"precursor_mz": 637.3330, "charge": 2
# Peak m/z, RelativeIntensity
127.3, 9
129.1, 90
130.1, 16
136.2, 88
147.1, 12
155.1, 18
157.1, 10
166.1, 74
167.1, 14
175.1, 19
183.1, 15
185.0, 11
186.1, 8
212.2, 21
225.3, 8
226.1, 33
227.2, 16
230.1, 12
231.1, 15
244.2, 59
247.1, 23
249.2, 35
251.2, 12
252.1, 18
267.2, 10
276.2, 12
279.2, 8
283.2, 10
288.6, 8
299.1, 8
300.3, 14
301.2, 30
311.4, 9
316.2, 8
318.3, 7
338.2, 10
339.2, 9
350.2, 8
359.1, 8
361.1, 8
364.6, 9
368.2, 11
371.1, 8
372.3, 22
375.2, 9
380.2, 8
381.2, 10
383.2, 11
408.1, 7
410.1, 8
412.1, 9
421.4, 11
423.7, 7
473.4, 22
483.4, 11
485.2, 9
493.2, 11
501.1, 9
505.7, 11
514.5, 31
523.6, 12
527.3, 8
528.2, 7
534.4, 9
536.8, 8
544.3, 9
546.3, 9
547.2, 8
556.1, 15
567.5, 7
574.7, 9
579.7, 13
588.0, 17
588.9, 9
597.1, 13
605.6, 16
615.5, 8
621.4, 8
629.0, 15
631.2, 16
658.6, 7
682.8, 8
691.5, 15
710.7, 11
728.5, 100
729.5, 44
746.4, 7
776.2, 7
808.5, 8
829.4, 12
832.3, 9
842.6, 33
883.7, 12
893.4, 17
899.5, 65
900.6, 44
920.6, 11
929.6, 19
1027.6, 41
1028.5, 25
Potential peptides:
- VM(ox)KGNPSATAGPK: 0.99
Error: +1.4 ppm | Matched intensity: 43% | Bonds covered: 12 of 12 | Taxon: Rattus norvegicus | Observed mass: 1272.651 Da
Fragment ions: 129.1 is y1-H2O, 147.1 is y1, 226.1 is y2-H2O, 244.2 is y2, 247.1 is b2, 283.2 is y3-H2O, 301.2 is y3, 316.2 is y7^2+, 372.3 is y4, 375.2 is b3, 473.4 is y5, 514.5 is y11^2+, 527.3 is y6-NH3, 544.3 is y6, 546.3 is b5, 588.0 is y12^2+, 631.2 is y7, 728.5 is y8, 729.5 is y8 iso1, 842.6 is y9, 899.5 is y10, 900.6 is y10 iso1, 1027.6 is y11, 1028.5 is y11 iso1

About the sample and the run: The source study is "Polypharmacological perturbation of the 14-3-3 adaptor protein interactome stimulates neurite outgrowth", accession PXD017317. This sample is of Rattus norvegicus origin. The digest was prepared with trypsin. Analysis was carried out on Orbitrap Fusion. The fragment scans are low resolution (about ±0.5 m/z).